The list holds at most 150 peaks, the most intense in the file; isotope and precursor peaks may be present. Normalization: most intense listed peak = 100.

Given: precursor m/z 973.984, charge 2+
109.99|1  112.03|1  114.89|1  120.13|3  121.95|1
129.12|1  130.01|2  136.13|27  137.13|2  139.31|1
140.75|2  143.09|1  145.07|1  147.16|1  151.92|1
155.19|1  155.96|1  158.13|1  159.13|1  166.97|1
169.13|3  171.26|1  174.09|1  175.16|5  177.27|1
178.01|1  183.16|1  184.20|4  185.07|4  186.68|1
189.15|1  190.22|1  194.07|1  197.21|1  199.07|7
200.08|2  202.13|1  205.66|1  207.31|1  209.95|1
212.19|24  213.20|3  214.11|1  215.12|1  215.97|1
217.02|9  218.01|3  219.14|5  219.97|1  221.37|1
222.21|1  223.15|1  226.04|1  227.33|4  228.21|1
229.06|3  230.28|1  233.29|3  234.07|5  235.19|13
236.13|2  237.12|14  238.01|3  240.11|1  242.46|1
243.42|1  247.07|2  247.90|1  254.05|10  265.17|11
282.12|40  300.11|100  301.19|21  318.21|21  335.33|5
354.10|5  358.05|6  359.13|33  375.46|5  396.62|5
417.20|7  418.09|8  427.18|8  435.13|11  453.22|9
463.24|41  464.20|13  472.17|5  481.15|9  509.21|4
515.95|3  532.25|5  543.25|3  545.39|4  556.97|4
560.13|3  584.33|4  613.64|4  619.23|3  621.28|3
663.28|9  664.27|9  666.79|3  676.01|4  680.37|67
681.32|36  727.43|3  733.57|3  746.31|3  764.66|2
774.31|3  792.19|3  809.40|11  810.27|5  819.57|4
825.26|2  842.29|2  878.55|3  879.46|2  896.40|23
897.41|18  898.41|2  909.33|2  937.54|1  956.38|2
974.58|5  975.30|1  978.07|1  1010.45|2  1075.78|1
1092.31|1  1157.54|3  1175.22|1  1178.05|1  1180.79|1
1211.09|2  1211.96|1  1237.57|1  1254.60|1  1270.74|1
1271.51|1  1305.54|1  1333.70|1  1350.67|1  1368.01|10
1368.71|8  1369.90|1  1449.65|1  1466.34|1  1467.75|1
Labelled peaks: 120.13 (imm(F)) | 136.13 (imm(Y)) | 175.16 (y1) | 199.07 (b2-H2O) | 217.02 (b2) | 300.11 (b3-H2O) | 318.21 (b3) | 453.22 (a4) | 463.24 (b4-H2O) | 464.20 (b4-H2O M+1) | 481.15 (b4) | 509.21 (y4-NH3) | 663.28 (y6-NH3) | 680.37 (y6) | 681.32 (y6 M+1) | 774.31 (b7-NH3) | 809.40 (y7) | 810.27 (y7 M+1) | 896.40 (y8)
Assignment: DTTYVPNFLSEPGLHTR
Chance of being right: 99%
Other contenders: none
PTMs: none; Monoisotopic mass: 1945.9534 Da; Explained intensity: 46%; Bonds covered: 7 of 16; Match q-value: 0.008

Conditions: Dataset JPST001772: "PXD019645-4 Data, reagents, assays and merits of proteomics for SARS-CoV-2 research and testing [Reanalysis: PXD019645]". Enzyme: trypsin. MS/MS acquired on Orbitrap Fusion Lumos. Expect fragment mass errors of up to 0.5 m/z.